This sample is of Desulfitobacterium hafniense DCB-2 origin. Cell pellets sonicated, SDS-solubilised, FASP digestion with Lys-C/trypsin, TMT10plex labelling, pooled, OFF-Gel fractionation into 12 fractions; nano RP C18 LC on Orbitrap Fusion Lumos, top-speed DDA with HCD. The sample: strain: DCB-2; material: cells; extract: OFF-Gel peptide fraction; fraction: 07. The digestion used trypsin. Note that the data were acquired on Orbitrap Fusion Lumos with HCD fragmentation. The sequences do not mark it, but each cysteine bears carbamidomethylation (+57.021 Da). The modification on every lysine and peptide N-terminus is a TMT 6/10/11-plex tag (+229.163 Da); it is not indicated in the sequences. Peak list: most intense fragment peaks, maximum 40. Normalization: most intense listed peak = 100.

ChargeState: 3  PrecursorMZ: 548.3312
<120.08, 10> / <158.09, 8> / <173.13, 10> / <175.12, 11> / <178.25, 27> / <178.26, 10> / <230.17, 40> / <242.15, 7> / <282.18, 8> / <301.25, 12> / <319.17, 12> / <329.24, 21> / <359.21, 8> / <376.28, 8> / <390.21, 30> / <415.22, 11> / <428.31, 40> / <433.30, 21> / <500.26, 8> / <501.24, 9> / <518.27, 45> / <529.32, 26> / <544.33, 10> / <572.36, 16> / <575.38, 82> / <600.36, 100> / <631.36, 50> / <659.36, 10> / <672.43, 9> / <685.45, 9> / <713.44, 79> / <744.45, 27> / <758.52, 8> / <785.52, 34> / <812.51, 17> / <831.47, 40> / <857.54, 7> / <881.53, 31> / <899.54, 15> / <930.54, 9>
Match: ELGALVSLLQASGR, probability 0.99
Molecular formula: C69[13C]4H128N19[15N]O22
Precursor mass error: +6.1 ppm
Explained intensity: 64%
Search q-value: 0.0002
Protein match: CRISPR-associated HD domain protein (Dhaf_2186, B8FSK9)
Protein positions: 545-558
Fragment matches: 158.09 is y1-NH3, 175.12 is y1, 230.17 is tag ion, 242.15 is LQ internal, 319.17 is y3, 359.21 is b1, 390.21 is y4, 500.26 is y5-H2O, 501.24 is y5-NH3, 518.27 is y5, 529.32 is b3, 572.36 is a4, 600.36 is b4, 631.36 is y6, 685.45 is a5, 713.44 is b5, 744.45 is y7, 812.51 is b6, 831.47 is y8, 881.53 is b7-H2O, 899.54 is b7, 930.54 is y9